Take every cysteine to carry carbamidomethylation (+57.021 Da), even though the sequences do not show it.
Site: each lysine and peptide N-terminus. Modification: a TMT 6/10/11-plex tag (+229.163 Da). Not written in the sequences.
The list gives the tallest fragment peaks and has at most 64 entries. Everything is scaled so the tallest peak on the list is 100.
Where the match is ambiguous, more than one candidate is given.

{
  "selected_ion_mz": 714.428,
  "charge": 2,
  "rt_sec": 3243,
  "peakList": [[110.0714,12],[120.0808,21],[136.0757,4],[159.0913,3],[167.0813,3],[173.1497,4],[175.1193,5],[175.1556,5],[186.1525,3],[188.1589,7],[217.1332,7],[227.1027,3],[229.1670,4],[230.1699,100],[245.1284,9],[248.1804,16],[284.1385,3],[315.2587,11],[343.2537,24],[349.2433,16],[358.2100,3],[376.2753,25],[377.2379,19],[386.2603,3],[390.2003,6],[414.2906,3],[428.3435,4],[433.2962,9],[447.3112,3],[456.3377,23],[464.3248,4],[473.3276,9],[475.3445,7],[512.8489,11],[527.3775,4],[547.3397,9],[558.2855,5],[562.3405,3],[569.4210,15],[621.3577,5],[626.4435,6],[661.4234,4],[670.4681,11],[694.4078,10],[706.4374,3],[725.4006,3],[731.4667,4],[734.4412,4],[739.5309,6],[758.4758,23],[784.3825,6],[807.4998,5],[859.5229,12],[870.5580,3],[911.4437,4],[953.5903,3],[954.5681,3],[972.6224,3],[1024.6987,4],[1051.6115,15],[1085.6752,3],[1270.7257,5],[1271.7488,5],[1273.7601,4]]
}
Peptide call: FPFLFNGK
Confidence: more likely than not, 80%
Alternatives: FPFIFNGK [less likely, 20%]
Leucine and isoleucine cannot be told apart here.
Observed mass: 1426.841 Da
Labelled peaks (best match):
230.1699  whole tag
376.2753  y1
120.0808  Imm-F
377.2379  b1
349.2433  a1
1051.6115  y7
694.4078  y4
433.2962  y2
547.3397  y3
621.3577  b3
734.4412  b4
358.2100  internal PFL
954.5681  y6
Apparently also in the isolation window: LLLTPWVK, charge 2, m/z 714.47; its peaks: b2 456.3377, y2 475.3445, b3 569.4210, y3 661.4234, b4 670.4681, y4 758.4758, y5 859.5229

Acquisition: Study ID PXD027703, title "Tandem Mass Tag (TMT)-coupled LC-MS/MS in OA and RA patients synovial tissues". Source organism: Homo sapiens. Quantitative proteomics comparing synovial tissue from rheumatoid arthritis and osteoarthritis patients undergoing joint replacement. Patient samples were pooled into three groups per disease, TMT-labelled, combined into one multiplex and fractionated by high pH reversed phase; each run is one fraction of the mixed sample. Conditions of this sample: run type: fraction series; material: synovial tissue; mixed groups: rheumatoid arthritis pools and osteoarthritis pools; extract: high pH reversed-phase peptide fraction. Proteins were digested with trypsin. How were the spectra acquired? On Q Exactive, using HCD.